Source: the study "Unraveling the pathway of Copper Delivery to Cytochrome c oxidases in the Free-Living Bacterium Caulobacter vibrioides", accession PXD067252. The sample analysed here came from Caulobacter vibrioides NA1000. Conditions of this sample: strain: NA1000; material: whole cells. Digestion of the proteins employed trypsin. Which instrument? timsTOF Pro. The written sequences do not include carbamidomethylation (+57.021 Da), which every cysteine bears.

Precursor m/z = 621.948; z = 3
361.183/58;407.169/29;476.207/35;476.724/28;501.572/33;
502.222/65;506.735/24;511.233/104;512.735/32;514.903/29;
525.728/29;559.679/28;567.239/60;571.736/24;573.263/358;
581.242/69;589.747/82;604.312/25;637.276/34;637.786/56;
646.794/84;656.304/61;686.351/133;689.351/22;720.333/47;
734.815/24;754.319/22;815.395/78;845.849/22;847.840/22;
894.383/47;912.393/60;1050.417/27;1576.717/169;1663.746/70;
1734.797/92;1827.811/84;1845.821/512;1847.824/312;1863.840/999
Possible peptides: {"EASHQLMDHELPDADR": "99%"}
PTMs: none
Elemental formula: C76H118N24O29S
Calculated monoisotopic mass: 1862.8217 Da
Interpreted peaks: 361.18 is y3; 407.17 is b4-H2O; 476.21 is y4; 476.72 is y8 2+; 525.73 is y9-NH3 2+; 573.26 is y5; 581.24 is b10-NH3 2+; 589.75 is b10 2+; 637.28 is b11-H2O 2+; 637.79 is b11-NH3 2+; 656.30 is y11 2+; 686.35 is y6; 720.33 is y12 2+; 815.40 is y7; 894.38 is b8-H2O; 912.39 is b8; 1576.72 is y13; 1663.75 is y14; 1734.80 is y15; 1863.84 is precursor